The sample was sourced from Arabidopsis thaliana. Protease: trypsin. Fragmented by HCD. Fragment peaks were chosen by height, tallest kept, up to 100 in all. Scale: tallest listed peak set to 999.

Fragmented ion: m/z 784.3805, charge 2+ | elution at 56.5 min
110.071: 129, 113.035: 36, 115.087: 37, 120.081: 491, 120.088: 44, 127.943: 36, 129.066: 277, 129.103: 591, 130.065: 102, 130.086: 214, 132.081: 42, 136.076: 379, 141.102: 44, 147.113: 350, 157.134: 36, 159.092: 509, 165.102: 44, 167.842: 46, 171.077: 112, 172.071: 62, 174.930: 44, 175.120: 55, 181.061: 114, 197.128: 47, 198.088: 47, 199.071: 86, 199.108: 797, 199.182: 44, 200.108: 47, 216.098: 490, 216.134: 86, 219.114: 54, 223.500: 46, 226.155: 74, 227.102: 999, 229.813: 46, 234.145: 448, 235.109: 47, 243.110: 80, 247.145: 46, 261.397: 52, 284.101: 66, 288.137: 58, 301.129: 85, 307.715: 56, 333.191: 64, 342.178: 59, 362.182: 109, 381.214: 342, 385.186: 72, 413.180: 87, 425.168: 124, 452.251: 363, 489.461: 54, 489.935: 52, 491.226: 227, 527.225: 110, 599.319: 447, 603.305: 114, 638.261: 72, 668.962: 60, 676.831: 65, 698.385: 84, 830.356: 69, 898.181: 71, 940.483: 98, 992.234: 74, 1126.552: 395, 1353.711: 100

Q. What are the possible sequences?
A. TNPEWNQVFAFSK (0.99)

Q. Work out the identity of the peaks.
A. {"int PE": 227.102, "int PE-CO": 199.108, "y1-H2O+": 129.103, "imm W": 159.092, "imm F": 120.081, "b2+": 216.098, "y2+": 234.145, "y5+": 599.319, "y9+": 1126.552, "y4+": 452.251, "y1+": 147.113, "y3+": 381.214, "y1-NH3+": 130.086, "b4-NH3+": 425.168, "int NPEW": 527.225, "y8+": 940.483, "int PEW": 413.180, "y2-H2O+": 216.134, "b2-NH3+": 199.071, "int WN": 301.129, "y6+": 698.385, "int NQ": 243.110, "y11++": 676.831, "int NQV": 342.178, "int FA": 219.114, "b2-H2O+": 198.088, "int FS": 235.109, "int VF": 247.145}

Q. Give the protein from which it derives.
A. FT-interacting protein 1 (FTIP1, Q9FL59), residues 97 to 109.